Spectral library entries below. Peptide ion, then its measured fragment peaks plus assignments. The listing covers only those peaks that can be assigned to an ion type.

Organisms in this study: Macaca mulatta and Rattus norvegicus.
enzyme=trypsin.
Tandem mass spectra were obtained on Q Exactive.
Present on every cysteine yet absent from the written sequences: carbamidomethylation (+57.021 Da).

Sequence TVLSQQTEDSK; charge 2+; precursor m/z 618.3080
86.097=8.36 = immonium L/I;101.071=15.58 = immonium Q;102.055=8.07 = immonium E
129.102=51.48 = y1-H2O;130.086=7.28 = y1-NH3;147.113=20.77 = y1
173.128=100.00 = a2;201.123=51.08 = b2;234.144=8.91 = y2
349.169=5.61 = y3;579.257=7.34 = y5;707.320=5.96 = y6
818.352=5.66 = y7-NH3;922.401=35.14 = y8;1035.498=35.26 = y9
Match confidence: 99%